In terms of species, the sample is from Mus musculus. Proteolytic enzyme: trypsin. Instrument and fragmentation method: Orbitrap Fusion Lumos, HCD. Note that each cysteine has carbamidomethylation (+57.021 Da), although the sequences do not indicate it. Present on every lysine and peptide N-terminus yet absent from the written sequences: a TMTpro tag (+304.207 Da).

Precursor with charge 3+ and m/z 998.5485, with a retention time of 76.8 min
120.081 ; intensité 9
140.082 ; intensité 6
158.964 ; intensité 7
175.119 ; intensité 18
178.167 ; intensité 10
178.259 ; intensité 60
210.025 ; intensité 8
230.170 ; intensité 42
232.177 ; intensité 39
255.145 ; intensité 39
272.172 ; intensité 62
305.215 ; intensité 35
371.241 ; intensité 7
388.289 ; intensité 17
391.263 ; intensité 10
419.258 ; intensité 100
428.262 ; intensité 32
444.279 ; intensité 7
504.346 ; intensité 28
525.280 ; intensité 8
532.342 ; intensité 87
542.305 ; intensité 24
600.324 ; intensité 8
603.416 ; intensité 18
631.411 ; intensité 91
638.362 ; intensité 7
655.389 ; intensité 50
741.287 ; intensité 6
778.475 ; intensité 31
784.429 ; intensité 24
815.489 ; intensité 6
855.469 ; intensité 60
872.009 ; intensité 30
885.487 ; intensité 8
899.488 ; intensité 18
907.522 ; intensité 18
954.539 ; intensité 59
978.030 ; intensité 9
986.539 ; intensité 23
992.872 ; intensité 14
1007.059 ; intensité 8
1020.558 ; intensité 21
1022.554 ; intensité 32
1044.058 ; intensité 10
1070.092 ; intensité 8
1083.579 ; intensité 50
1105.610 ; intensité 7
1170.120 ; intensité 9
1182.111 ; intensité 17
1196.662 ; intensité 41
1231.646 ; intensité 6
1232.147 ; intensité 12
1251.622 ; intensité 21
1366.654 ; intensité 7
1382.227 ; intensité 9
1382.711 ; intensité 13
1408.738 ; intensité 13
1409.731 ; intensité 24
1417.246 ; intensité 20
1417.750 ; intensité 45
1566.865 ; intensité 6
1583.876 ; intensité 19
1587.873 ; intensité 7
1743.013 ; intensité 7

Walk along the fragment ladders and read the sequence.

The neutral mass of the precursor (m/z 998.5485, 3+) is 2992.624 Da.

In the y series, reading runs from the C-terminus and begins at water plus a proton (19.018):
y1 175.119: +156.101 = R
y2 272.172: +97.053 = P
y3 371.241: +99.069 = V
y4 428.262: +57.021 = G
y5 542.305: +114.043 = N
y6 655.389: +113.084 = L/I
y7 784.429: +129.040 = E
y8 855.469: +71.040 = A
y9 954.539: +99.070 = V
y10 1083.579: +129.040 = E
y11 1196.662: +113.083 = L/I
y13 1743.013: +546.351 = a mass that would fit K(+304.21) + N
From the last y ion to the whole peptide (MH+): 1250.62 = unidentified residues

b series read N-terminus first; origin at a proton (1.007):
b1 419.258: +418.251 = N with the terminal +304.21
b2 532.342: +113.084 = L/I
b3 631.411: +99.069 = V
b4 778.475: +147.064 = F
b5 907.522: +129.047 = E
b6 1022.554: +115.032 = D
b8 1251.622: +229.068 = a mass that would fit D + N

What the steps support is NLVFED[gap 229.068][gap 546.351]LEVAELNGVPR; they leave the rest open. Read L as L or I.

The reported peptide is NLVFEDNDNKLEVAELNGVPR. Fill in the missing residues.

ND weighs 229.070, for the gap of 229.068.
NK[TMTpro] weighs 546.345, for the gap of 546.351.
Total: 2992.611 Da calculated, 2992.624 Da from the precursor.

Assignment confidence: secure, 99%
Interpreted peaks: 120.081 (immonium F), 175.119 (y1), 255.145 (y2-NH3), 272.172 (y2), 305.215 (cleaved tag), 371.241 (y3), 391.263 (a1), 419.258 (b1), 428.262 (y4), 504.346 (a2), 525.280 (y5-NH3), 532.342 (b2), 542.305 (y5), 603.416 (a3), 631.411 (b3), 638.362 (y6-NH3), 655.389 (y6), 778.475 (b4), 784.429 (y7), 855.469 (y8), 872.009 (y13^2), 899.488 (b10^2), 907.522 (b5), 954.539 (y9), 978.030 (y15-NH3^2), 986.539 (y15^2), 992.872 (precursor-NH3^3), 1020.558 (b12^2), 1022.554 (b6), 1044.058 (y16^2), 1070.092 (b13^2), 1083.579 (y10), 1105.610 (b14^2), 1170.120 (b15^2), 1182.111 (y18^2), 1196.662 (y11), 1231.646 (y19^2), 1232.147 (y19^2 M+1), 1251.622 (b8), 1743.013 (y13)